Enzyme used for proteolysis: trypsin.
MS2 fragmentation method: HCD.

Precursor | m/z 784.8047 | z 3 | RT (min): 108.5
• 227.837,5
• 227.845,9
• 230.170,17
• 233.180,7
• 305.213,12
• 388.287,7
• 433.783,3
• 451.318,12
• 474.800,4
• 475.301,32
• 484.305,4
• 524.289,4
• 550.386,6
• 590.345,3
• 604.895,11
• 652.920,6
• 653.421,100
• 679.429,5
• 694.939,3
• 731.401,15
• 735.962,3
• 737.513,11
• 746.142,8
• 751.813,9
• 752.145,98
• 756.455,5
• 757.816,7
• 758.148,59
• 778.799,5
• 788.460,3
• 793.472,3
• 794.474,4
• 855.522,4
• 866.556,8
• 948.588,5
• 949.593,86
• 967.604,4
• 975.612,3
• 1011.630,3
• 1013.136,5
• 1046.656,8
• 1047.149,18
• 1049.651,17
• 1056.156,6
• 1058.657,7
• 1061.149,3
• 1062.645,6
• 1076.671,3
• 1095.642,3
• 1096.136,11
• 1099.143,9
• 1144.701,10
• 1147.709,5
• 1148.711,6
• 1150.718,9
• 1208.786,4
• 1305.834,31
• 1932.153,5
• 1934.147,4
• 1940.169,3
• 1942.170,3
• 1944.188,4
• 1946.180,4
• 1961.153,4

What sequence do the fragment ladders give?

The neutral mass of the precursor (m/z 784.8047, 3+) is 2351.392 Da.

y ions: C-terminus first, starting mass water plus a proton (19.018):
y1 451.318: +432.300 = K(+304.21)
y2 550.386: +99.068 = V
y3 679.429: +129.043 = E
y5 1208.786: +529.357 = a gap (could be K(+304.21) + P, in either order)
y6 1305.834: +97.048 = P
Gap between the last y ion and the whole peptide (MH+): 1046.57 = an unresolved gap

With a proton (1.007) as the starting point, the b ladder from the N-terminus reads:
b1 737.513: +736.506 = K(+304.21) with the terminal +304.21
b2 866.556: +129.043 = E

b 866.556 plus y 1305.834 differs from the neutral mass plus two protons by 181.02 = T(+79.97)

These steps get as far as [+304.2071]-K[+304.2071]ET[+79.9663]P{529.357}EVK[+304.2071], leaving the gaps open.

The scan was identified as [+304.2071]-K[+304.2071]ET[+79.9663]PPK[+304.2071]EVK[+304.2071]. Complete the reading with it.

The gap of 529.357 is PK[+304.2071], calculated 529.355.
Calculated mass 2351.397 Da; observed 2351.392 Da.

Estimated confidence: almost certain, 99%
Peaks accounted for:
m/z 451.318: y1
m/z 550.386: y2
m/z 679.429: y3
m/z 1208.786: y5
m/z 604.895: y5²⁺
m/z 1305.834: y6
m/z 653.421: y6²⁺
m/z 737.513: b1
m/z 866.556: b2
m/z 433.783: b2²⁺
m/z 524.289: b3²⁺
m/z 694.939: y7-H3PO4²⁺
m/z 949.593: b3-H3PO4
m/z 475.301: b3-H3PO4²⁺
m/z 752.145: prec-H3PO4³⁺
m/z 778.799: prec-H2O³⁺
m/z 756.455: internal-PPK[+304.2071]E
m/z 855.522: internal-PPK[+304.2071]EV
m/z 305.213: tag ion